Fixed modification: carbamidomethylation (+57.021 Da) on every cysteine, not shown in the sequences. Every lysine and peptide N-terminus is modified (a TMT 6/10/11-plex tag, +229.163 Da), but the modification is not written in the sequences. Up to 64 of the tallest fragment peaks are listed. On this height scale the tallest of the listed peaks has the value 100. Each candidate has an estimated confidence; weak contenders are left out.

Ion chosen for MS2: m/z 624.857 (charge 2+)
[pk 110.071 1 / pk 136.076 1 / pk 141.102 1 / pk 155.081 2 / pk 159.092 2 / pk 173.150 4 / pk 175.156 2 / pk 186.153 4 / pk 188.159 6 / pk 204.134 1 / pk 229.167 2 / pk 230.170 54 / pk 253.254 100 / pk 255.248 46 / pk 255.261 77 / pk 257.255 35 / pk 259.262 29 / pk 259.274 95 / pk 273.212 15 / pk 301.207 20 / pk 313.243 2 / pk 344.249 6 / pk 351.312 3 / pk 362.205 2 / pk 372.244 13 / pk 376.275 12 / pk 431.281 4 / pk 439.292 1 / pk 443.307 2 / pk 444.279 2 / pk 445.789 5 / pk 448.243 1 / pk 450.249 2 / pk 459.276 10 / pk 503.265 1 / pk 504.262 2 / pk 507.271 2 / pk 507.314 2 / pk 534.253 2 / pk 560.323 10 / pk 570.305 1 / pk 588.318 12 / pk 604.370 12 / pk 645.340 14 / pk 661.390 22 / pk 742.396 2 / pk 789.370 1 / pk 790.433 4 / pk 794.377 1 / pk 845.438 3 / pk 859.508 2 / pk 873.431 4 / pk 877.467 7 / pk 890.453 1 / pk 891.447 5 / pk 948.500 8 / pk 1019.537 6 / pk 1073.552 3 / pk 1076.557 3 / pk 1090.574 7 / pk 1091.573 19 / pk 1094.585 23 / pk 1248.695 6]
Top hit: AASEGPMK
Estimated probability: 99%
Modified residues: only the fixed ones
Explained intensity: 32%
Backbone bonds with an ion: 7 of 7
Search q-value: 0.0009
Order not fixed by the main ion series: none
Identified fragments: 230.170 = cleaved tag | 273.212 = a1 | 301.207 = b1 | 344.249 = a2 | 372.244 = b2 | 376.275 = y1 | 431.281 = a3 | 459.276 = b3 | 507.314 = y2 | 560.323 = a4 | 570.305 = b4-H2O | 588.318 = b4 | 604.370 = y3 | 645.340 = b5 | 661.390 = y4 | 742.396 = b6 | 790.433 = y5 | 845.438 = a7 | 873.431 = b7 | 877.467 = y6 | 948.500 = y7 | 1248.695 = parent

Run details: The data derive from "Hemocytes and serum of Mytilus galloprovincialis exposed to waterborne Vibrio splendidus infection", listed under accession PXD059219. Species: Mytilus galloprovincialis. Sample details: run type: fraction series; material: hemocytes; tmt mix: 5 control and 5 Vibrio splendidus infected pools; fraction: high pH fraction 4. Proteolytic enzyme: trypsin. The experiment used LTQ Orbitrap Elite as its mass spectrometer.